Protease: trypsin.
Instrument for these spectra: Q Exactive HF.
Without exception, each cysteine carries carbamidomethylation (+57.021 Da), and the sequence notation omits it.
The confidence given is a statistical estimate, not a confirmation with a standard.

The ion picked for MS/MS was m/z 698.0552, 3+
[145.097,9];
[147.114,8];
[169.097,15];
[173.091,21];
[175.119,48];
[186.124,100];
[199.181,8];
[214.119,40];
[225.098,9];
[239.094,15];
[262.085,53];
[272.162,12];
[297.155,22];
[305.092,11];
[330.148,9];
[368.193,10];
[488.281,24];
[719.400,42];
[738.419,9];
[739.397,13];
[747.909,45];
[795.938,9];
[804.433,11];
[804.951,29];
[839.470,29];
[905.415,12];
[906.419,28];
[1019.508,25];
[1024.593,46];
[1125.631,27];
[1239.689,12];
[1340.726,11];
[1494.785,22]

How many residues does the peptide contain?
It contains 20 residues.

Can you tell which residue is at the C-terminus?
Arginine [R].

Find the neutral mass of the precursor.
2091.144 Da, found by subtracting 1.00728 from the m/z and multiplying the difference by 3.

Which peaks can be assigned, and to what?
y1 +R (175.119), y4 +AIE (488.281), y6 +HL (738.419), y7 +T (839.470), y9 +GK (1024.593), y10 +T (1125.631), y11 +N (1239.689), y12 +T (1340.726), y13^2 +P (719.400), y14 +G (1494.785), y14^2 (747.909), y15^2 +L (804.433), b2 +NV (214.119), y14-NH3^2 (739.397), y15-NH3^2 (795.938), b3-H2O (297.155), b4-H2O (368.193), a2 (186.124), internal-TA-CO (145.097), internal-TA (173.091), internal-VTA (272.162)

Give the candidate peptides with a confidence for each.
1) NVTAVLGPTNTGKTHLAIER (99%)

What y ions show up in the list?
y1, y4, y6, y7, y9, y10, y11, y12, y13, y14 and y15.

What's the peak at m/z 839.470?
The annotation at m/z 839.470 is y7, which stands for the last 7 residues (THLAIER), charge 1+.

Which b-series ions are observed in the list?
b2.

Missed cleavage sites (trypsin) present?
Missed sites: 1, after K13.